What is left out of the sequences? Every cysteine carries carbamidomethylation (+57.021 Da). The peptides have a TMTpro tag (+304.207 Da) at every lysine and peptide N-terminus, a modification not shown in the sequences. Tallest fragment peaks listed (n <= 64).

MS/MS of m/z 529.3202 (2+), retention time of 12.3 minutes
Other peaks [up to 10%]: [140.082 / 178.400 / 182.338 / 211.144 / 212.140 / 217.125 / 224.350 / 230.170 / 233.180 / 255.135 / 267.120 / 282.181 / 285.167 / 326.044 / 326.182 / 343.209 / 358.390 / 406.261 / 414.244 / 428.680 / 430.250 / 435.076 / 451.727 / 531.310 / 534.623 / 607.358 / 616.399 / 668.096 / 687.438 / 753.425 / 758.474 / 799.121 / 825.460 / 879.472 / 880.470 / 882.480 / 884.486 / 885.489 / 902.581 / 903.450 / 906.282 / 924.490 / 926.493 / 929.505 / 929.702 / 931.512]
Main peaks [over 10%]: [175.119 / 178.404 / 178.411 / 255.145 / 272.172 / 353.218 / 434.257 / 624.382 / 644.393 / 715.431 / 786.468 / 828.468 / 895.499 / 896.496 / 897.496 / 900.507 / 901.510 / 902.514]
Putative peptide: EPLAAPR
Confidence: very high, 99%
Intensity explained: 33%; Bonds covered: 6 of 6; Source protein: Ubiquitin-like modifier-activating enzyme 1 (UBA1, P22314); Location: 938-944; Neutral mass: 1056.626 Da; Cleavage: one end was not made by the enzyme
Annotated peaks:
- y6, 624.382
- y2-NH3, 255.145
- b1, 434.257
- b5, 786.468
- b4, 715.431
- b3, 644.393
- y2, 272.172
- y1, 175.119
- int PLAA, 353.218
- y3-NH3, 326.182
- int PLA, 282.181
- a1, 406.261
- b2, 531.310
- y6-NH3, 607.358
- a3, 616.399
- y3, 343.209
- a4, 687.438
- a5, 758.474
- y4, 414.244

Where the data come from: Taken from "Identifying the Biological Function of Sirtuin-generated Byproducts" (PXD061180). The biological material was derived from Homo sapiens. The sample: strain: HCT116; material: cell lysate; extract: soluble fraction after 48-58 °C heat gradient; multiplexed treatments: water control, O-acetyl-ADP-ribose, ADP-ribose, nicotinamide, NAD, AMP (1 mM each). Proteolysis was carried out with trypsin. Fragmentation by HCD; spectra measured on Orbitrap Fusion Lumos.